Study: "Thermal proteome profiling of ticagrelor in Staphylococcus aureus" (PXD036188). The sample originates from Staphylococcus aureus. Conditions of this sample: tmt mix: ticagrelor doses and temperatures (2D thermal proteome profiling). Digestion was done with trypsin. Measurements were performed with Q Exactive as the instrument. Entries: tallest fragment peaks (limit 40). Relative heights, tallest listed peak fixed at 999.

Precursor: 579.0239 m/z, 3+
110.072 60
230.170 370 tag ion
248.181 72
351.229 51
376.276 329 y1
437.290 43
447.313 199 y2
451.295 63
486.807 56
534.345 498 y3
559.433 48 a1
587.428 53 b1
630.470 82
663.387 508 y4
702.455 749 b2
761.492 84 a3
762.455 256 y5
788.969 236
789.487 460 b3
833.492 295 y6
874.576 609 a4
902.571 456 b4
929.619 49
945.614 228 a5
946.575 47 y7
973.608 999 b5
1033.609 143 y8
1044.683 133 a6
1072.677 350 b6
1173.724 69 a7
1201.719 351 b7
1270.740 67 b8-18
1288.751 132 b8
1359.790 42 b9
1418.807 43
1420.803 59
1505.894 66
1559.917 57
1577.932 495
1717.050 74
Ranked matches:
1) (+229.16)-K(+229.16)DSIAVESAK(+229.16) - 99%
Molecular formula: C68[13C]12H138N15[15N]3O23; Precursor error: +0.2 ppm; Stretches of unproven order: none